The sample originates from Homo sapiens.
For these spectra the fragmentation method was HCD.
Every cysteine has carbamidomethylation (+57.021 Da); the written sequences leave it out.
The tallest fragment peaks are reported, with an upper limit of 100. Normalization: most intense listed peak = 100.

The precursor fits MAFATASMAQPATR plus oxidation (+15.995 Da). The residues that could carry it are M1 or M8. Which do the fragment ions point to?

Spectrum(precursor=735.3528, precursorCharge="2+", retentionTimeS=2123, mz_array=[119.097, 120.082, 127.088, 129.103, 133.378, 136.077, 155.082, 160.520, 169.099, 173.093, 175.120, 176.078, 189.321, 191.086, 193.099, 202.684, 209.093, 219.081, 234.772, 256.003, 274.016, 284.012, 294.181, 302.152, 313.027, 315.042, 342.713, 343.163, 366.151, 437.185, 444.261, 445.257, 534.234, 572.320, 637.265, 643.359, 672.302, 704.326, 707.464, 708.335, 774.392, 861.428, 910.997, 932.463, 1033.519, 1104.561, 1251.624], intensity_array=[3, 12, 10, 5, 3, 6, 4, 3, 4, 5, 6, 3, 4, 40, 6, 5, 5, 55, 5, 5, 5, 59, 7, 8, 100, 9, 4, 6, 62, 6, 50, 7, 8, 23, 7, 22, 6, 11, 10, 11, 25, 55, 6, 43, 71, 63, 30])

The observation of b3 at 366.151, y10 at 1033.519 and y11 at 1104.561 is consistent with M1 and inconsistent with M8. Result: site M1, M[+15.9949]AFATASMAQPATR.

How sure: 0.99
Explained peaks:
ion	m/z
imm F	120.08
b2-CH4SO	155.08
internal PA	169.10
internal AT	173.09
y1	175.12
a2	191.09
b2	219.08
b3-CH4SO	302.15
b3	366.15
b4	437.19
y4	444.26
y5	572.32
y6	643.36
y7	774.39
y8	861.43
y9	932.46
y10	1033.52
y11	1104.56
y12	1251.62